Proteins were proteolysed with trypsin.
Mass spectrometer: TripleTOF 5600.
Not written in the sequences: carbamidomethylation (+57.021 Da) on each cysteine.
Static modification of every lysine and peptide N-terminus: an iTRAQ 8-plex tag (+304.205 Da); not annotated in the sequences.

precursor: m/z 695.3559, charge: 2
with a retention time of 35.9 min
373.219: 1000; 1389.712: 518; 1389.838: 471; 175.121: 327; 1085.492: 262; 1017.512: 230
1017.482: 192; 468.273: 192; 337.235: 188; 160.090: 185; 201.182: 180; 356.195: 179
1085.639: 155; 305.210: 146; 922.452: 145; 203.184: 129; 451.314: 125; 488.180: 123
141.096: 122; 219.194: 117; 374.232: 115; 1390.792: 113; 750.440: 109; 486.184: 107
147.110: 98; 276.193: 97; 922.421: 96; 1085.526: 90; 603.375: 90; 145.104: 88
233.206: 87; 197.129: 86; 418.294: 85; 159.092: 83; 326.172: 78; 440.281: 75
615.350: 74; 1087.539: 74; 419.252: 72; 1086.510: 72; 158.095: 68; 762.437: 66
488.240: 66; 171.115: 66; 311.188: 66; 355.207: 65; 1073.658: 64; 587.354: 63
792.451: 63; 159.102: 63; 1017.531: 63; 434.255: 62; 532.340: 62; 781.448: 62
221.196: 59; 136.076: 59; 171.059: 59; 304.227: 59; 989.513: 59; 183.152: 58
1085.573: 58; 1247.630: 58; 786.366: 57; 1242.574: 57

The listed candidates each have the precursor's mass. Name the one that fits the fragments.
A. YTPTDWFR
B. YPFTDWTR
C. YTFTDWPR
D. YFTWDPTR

D - YFTWDPTR. Tally of matched b and y ions: 3 for A, 3 for B, 3 for C and 7 for D.

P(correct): 99%
Annotation: immonium Y (136.08), y1-NH3 (158.10), immonium W (159.09), y1 (175.12), y3-H2O (355.21), y3-NH3 (356.20), y3 (373.22), a1 (440.28), b1 (468.27), y4 (488.24), a2 (587.35), b2 (615.35), y7 (922.45), a5 (989.51), b5 (1017.51)